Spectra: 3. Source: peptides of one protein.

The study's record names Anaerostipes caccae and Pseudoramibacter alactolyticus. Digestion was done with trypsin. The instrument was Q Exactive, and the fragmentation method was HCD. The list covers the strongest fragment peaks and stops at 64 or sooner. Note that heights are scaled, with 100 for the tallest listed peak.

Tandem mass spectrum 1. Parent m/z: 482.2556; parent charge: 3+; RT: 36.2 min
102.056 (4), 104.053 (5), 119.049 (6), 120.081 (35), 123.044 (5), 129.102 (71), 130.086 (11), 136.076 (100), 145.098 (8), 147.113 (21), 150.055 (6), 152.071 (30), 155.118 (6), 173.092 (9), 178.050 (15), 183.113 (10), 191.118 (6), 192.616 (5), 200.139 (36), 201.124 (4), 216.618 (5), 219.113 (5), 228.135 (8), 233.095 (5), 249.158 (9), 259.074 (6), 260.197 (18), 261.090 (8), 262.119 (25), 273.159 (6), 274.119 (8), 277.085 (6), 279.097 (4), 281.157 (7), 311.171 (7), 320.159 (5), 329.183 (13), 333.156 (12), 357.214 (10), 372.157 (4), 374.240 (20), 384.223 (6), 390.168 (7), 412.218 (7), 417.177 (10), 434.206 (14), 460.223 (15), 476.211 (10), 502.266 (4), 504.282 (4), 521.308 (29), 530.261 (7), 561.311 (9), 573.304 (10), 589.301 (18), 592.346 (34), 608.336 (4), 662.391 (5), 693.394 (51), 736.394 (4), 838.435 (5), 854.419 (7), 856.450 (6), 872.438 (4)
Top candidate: AKEM[Oxidation]IYTAFNIK [high, 99%]
Peaks accounted for: {"147.11": "y_1+", "260.20": "y_2+", "374.24": "y_3+", "521.31": "y_4+", "592.35": "y_5+", "693.39": "y_6+", "856.45": "y_7+", "200.14": "b_2+", "329.18": "b_3+", "589.30": "b_5+", "129.10": "y_1-H2O+", "130.09": "y_1-NH3+", "357.21": "y_3-NH3+", "504.28": "y_4-NH3+", "183.11": "b_2-NH3+", "311.17": "b_3-H2O+", "412.22": "b_4-CH4SO+", "561.31": "a_5+", "145.10": "int(TA-CO)", "173.09": "int(TA)", "191.12": "int(AF-CO)", "219.11": "int(AF)", "228.14": "int(NI)", "259.07": "int(EM[Oxidation]-H2O)", "262.12": "int(FN)", "277.09": "int(EM[Oxidation])", "320.16": "int(TAF)", "333.16": "int(AFN)", "372.16": "int(EM[Oxidation]I-H2O)", "390.17": "int(EM[Oxidation]I)", "434.21": "int(TAFN)", "102.06": "Imm-E", "104.05": "Imm-M", "120.08": "Imm-F", "136.08": "Imm-Y"}

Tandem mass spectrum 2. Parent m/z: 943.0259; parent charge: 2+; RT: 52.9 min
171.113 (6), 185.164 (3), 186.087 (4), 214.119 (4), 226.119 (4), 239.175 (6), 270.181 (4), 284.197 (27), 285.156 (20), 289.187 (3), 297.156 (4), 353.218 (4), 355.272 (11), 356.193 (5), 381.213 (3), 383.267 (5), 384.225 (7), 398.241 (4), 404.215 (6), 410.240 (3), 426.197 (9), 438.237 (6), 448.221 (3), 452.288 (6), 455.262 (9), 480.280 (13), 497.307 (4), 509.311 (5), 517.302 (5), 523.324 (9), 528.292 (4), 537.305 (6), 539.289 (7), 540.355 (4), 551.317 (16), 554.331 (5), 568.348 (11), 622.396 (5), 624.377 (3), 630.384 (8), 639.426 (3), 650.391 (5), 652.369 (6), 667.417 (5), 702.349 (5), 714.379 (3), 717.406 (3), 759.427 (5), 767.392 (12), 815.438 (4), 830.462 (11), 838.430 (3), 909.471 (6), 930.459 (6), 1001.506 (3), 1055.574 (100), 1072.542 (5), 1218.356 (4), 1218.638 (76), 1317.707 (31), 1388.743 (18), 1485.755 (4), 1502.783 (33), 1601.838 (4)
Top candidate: IGLVNAVYPQAELLDAAK [high, 99%]
Peaks accounted for: {"289.19": "y_3+", "404.22": "y_4+", "517.30": "y_5+", "630.38": "y_6+", "759.43": "y_7+", "528.29": "y_10++", "1218.64": "y_11+", "1317.71": "y_12+", "1388.74": "y_13+", "1502.78": "y_14+", "1601.84": "y_15+", "171.11": "b_2+", "284.20": "b_3+", "383.27": "b_4+", "497.31": "b_5+", "568.35": "b_6+", "667.42": "b_7+", "1055.57": "b_10+", "1485.76": "y_14-NH3+", "480.28": "b_5-NH3+", "551.32": "b_6-NH3+", "650.39": "b_7-NH3+", "355.27": "a_4+", "186.09": "int(NA)", "214.12": "int(VN)", "226.12": "int(PQ)", "270.18": "int(GLV)", "285.16": "int(VNA)", "297.16": "int(PQA)", "384.23": "int(GLVN)", "398.24": "int(LVNA)", "426.20": "int(PQAE)", "448.22": "int(NAVY)", "652.37": "int(PQAELL)"}

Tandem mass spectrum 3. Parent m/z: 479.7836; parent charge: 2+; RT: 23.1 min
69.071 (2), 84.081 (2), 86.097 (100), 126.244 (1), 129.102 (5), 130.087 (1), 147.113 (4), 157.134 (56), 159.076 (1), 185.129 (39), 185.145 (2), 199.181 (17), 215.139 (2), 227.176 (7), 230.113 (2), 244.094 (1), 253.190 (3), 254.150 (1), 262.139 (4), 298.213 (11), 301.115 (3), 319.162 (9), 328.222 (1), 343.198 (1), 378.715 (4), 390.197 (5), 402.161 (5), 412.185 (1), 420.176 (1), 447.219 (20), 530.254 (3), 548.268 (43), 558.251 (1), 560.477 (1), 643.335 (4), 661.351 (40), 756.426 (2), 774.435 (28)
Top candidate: ALILTGAGDK [high, 99%]
Peaks accounted for: {"147.11": "y_1+", "262.14": "y_2+", "319.16": "y_3+", "390.20": "y_4+", "447.22": "y_5+", "548.27": "y_6+", "661.35": "y_7+", "774.44": "y_8+", "185.13": "b_2+", "298.21": "b_3+", "129.10": "y_1-H2O+", "130.09": "y_1-NH3+", "530.25": "y_6-H2O+", "643.34": "y_7-H2O+", "756.43": "y_8-H2O+", "378.72": "y_8-H2O++", "157.13": "a_2+", "159.08": "int(TG)", "199.18": "int(LI-CO)", "215.14": "int(LT)", "227.18": "int(LI)", "230.11": "int(TGA)", "244.09": "int(AGD)", "301.12": "int(GAGD)", "328.22": "int(ILT)", "343.20": "int(LTGA)", "84.08": "Imm-K-NH3", "86.10": "Imm-L/I"}

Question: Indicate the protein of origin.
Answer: short-chain-enoyl-CoA hydratase (crt, B0M9N3, Anaerostipes caccae).

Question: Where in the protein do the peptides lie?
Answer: ALILTGAGDK (48-57), AKEMIYTAFNIK (155-166), IGLVNAVYPQAELLDAAK (173-190).

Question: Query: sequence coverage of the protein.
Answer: 40 of its 258 residues (16%).